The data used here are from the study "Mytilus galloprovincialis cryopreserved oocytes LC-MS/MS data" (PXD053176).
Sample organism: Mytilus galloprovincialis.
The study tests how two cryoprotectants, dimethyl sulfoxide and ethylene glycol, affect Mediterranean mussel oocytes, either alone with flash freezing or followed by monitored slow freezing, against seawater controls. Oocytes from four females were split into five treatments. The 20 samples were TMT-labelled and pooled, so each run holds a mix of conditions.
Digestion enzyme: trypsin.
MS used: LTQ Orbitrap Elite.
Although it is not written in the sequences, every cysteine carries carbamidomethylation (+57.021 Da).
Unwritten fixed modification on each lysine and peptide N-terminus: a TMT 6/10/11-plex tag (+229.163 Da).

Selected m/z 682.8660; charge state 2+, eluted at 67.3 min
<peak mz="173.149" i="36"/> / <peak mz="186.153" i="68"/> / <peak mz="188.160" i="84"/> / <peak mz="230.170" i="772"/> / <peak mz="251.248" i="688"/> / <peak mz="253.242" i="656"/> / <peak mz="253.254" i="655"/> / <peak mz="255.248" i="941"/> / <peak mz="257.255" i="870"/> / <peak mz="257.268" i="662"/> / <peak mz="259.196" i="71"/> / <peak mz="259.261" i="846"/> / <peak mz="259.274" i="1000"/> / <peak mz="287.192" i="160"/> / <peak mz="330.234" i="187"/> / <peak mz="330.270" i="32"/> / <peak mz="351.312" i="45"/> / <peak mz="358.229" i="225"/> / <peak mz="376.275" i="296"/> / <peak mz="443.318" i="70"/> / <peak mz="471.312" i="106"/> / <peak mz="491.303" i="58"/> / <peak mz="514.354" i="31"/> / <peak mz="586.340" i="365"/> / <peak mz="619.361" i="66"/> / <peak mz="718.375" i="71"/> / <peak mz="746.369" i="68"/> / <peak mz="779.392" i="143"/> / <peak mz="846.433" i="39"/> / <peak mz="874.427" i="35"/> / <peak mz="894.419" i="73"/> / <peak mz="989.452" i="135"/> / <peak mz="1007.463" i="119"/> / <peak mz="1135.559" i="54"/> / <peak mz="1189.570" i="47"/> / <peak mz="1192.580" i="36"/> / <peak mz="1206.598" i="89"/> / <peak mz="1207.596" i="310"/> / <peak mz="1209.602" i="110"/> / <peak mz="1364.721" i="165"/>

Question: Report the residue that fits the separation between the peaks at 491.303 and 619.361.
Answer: Peak-to-peak difference 128.058; matches glutamine (Q), residue mass 128.059.

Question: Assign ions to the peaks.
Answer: cleaved tag at 230.170; a1 at 259.196; b1 at 287.192; a2 at 330.234; b2 at 358.229; y1 at 376.275; a3 at 443.318; b3 at 471.312; y2 at 491.303; b4 at 586.340; y3 at 619.361; a5 at 718.375; b5 at 746.369; y4 at 779.392; a6 at 846.433; b6 at 874.427; y5 at 894.419; b7 at 989.452; precursor at 1364.721

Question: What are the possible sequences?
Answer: GALDCQDK
Posterior probability: 99%